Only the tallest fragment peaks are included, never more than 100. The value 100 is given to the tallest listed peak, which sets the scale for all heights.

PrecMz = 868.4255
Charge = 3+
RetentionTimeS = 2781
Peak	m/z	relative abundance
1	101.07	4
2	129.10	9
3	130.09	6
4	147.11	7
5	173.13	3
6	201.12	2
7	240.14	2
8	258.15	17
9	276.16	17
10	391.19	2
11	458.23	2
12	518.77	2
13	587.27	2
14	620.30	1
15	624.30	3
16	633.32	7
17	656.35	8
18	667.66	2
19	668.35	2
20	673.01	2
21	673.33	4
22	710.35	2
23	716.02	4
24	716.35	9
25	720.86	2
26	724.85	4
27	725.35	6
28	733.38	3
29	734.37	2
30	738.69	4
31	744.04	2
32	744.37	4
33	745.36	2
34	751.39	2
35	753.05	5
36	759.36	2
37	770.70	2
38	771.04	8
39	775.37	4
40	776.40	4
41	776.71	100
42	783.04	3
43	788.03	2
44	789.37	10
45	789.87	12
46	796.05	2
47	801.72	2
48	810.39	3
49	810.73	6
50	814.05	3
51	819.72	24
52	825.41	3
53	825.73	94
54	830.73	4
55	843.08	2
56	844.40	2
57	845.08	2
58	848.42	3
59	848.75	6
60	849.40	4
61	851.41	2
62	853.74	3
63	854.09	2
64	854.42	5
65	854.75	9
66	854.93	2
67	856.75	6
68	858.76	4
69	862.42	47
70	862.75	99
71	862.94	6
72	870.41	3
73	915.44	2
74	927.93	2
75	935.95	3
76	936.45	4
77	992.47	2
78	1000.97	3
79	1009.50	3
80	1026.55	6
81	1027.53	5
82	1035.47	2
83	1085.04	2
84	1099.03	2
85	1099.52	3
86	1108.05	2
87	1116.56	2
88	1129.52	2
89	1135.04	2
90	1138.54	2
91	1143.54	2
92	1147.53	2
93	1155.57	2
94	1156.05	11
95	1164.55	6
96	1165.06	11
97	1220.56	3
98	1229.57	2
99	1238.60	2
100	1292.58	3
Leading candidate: LSQEEYERQEREHRLSAADEK
Estimated confidence: almost certain, 99%
Mods: none | Error: +6.7 ppm | Backbone bonds with an ion: 15 of 20 | Species: Homo sapiens | Neutral mass: 2602.255 Da
Peaks accounted for:
147.11  y_1+
276.16  y_2+
391.19  y_3+
620.30  y_6+
733.38  y_7+
1026.55  y_9+
1155.57  y_10+
656.35  y_11++
720.86  y_12++
862.94  y_14++
801.72  y_19+++
830.73  y_20+++
201.12  b_2+
458.23  b_4+
587.27  b_5+
1035.47  b_8+
1292.58  b_10+
724.85  b_11++
789.37  b_12++
935.95  b_14++
1164.55  b_19++
129.10  y_1-H2O+
130.09  y_1-NH3+
258.15  y_2-H2O+
716.35  y_7-NH3+
1009.50  y_9-NH3+
1138.54  y_10-NH3+
1129.52  y_18-NH3++
849.40  b_13-NH3++
1156.05  b_19-NH3++
1220.56  b_20-NH3++
173.13  a_2+
862.42  precursor-H2O+++
862.75  precursor-NH3+++
101.07  immonium Q
725.35  b_11++ iso1
789.87  b_12++ iso1
936.45  b_14++ iso1
1165.06  b_19++ iso1

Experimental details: Material from Homo sapiens was analysed. The sample: method: Q Exactive, LC-MS/MS. Protein cleavage by trypsin. Fragmentation mode: HCD.